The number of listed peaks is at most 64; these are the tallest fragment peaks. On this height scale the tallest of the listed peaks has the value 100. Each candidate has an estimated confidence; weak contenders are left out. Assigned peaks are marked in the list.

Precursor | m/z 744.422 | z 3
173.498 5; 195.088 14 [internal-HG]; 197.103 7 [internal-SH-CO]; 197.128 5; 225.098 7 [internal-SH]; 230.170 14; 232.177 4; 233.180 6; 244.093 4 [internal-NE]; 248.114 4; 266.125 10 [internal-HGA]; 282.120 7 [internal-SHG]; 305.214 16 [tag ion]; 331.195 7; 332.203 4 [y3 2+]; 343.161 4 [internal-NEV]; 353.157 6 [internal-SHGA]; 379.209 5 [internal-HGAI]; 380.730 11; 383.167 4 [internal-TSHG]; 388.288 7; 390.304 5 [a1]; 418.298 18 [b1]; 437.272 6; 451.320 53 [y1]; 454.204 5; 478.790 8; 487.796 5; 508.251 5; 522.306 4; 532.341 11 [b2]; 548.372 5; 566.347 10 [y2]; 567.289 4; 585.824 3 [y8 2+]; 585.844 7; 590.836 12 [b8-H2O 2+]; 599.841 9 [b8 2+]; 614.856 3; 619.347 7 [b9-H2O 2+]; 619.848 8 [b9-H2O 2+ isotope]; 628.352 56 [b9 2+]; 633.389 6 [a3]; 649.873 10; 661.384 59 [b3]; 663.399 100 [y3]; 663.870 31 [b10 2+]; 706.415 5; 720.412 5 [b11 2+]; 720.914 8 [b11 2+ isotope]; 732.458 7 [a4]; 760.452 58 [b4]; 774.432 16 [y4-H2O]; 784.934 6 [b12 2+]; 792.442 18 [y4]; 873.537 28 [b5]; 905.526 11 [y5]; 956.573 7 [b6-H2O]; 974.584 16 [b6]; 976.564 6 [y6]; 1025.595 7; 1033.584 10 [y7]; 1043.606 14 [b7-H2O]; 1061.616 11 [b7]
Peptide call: (+304.21)-LNEVITSHGAIEPDK(+304.21)
Confidence in the match: secure
Elemental formula: C86[13C]14H165N21[15N]4O31 | Calculated monoisotopic mass: 2230.2454 Da | Bonds covered: 14 of 14 | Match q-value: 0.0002 | From protein: Glycylpeptide N-tetradecanoyltransferase (Nmt2, A0A8I5ZLL5) | Position in protein: 161-175 | Precursor neutral mass: 2230.244 Da

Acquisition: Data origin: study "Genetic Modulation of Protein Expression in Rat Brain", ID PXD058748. Sample from Rattus norvegicus. Sample details: material: whole brain. Enzyme: trypsin. These are HCD spectra acquired on Orbitrap Fusion.